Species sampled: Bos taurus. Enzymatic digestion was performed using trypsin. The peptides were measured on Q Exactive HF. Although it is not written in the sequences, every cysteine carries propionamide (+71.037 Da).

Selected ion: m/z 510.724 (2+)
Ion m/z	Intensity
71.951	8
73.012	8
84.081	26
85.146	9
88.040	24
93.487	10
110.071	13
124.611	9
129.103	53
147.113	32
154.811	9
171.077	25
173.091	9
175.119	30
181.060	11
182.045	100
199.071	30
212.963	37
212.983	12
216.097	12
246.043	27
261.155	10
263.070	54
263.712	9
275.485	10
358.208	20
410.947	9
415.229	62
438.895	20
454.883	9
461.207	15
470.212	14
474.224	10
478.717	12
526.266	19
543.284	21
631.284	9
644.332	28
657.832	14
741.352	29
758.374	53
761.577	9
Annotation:
imm. K-NH3	84.08
a1	88.04
y1-H2O	129.10
y1	147.11
b2-CH4SO	199.07
y2	261.16
b2	263.07
y3	358.21
y4	415.23
y5-NH3	526.27
y5	543.28
y6	644.33
y7-NH3	741.35
y7	758.37
Call: DM(ox)NTQGPNK [0.99]
Modifications: oxidation on M2 | Chemical formula: C39H65N13O17S | Theoretical neutral mass: 1019.4342 Da | Share of listed intensity explained: 50% | Backbone bonds with an ion: 7 of 8 | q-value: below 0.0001 | Protein: Testin (TES, Q2YDE9) | Organism: Bos taurus | Order not fixed by the main ion series: D1-M2